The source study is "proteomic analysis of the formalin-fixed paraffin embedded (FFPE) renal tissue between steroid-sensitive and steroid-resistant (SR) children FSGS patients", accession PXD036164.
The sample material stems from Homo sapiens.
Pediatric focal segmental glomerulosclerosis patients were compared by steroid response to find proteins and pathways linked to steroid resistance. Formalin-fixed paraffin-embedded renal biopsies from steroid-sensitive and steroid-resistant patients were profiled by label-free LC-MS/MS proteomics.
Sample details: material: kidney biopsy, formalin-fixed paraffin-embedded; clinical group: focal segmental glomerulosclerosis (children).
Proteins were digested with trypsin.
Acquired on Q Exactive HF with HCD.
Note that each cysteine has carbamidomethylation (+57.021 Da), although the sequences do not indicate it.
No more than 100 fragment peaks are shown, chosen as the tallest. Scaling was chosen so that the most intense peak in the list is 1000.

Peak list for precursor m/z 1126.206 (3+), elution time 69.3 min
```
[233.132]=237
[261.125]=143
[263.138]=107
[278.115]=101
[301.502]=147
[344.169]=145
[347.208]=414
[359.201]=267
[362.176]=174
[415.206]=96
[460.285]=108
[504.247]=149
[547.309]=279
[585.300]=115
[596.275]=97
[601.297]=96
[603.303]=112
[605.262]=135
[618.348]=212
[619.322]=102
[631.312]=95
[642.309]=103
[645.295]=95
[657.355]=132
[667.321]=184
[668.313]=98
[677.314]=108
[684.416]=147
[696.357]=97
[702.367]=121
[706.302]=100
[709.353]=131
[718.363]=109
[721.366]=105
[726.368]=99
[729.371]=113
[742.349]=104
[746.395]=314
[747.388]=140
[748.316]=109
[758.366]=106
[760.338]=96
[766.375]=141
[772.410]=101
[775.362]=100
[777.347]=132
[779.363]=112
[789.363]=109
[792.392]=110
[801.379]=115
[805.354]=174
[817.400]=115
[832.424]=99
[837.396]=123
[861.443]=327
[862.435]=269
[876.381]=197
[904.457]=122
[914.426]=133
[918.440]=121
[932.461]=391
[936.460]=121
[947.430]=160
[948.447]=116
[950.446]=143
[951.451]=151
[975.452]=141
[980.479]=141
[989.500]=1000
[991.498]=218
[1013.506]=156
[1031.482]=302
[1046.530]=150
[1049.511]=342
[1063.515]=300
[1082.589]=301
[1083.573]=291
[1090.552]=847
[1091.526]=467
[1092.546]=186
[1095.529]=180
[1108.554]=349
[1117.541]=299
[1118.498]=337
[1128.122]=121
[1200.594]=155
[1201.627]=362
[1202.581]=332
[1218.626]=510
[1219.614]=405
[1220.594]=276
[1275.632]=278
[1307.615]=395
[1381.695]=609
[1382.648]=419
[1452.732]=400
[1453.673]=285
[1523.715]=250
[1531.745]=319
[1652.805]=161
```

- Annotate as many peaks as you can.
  [(347.208, "y3"), (460.285, "y4"), (547.309, "y5"), (618.348, "y6"), (861.443, "y8"), (989.500, "y10"), (1090.552, "y11"), (1218.626, "y12"), (1381.695, "y13"), (1452.732, "y14"), (1523.715, "y15"), (1652.805, "y16"), (862.435, "y17²⁺"), (631.312, "b5"), (950.446, "b8"), (1049.511, "b9"), (1219.614, "b11"), (1200.594, "y12-H2O"), (601.297, "y12-NH3²⁺"), (718.363, "y14-NH3²⁺"), (760.338, "b6-H2O"), (1031.482, "b9-H2O"), (951.451, "b8 isotope")]

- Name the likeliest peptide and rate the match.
  LETTWM[Oxidation]TAVGLSEM[Oxidation]AAEAAYQTGADQASITAR (confidence 99%)

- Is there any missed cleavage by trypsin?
  Zero.